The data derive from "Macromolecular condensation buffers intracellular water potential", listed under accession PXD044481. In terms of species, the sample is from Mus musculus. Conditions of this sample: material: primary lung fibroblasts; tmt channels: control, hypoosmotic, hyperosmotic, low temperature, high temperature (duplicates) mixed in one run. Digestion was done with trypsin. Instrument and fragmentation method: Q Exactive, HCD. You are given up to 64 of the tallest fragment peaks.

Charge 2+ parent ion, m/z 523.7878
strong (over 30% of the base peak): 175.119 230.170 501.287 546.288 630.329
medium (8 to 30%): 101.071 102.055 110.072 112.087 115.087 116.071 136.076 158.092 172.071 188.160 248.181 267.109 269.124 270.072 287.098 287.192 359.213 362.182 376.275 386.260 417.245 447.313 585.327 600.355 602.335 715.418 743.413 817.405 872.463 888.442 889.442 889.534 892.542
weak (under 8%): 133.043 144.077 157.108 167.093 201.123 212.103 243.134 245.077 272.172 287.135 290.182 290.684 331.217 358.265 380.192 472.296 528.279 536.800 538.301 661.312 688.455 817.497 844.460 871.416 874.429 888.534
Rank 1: (+229.16)-GVDELER, 99%
PTMs: a TMT 6/10/11-plex tag on the N-terminus
Chemical formula: C41[13C]4H76N11[15N]O16
Calculated monoisotopic mass: 1045.5607 Da
Precursor error: +0.4 ppm
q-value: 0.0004
Protein: Transcription elongation factor A protein-like 8 (Tceal8, Q9CZY2)
Protein positions: 78-84
Order not shown by the fragments: none
Peak assignments:
mz,ion
102.06,Imm-E
112.09,Imm-R-NH3
157.11,y1-H2O+
158.09,y1-NH3+
175.12,y1+
230.17,whole tag
243.13,internal EL
245.08,internal DE
287.14,y2-NH3+
287.19,b1+
358.27,a2+
386.26,b2+
417.25,y3+
501.29,b3+
528.28,y4-H2O+
546.29,y4+
602.34,a4+
630.33,b4+
661.31,y5+
715.42,a5+
743.41,b5+
844.46,a6+
872.46,b6+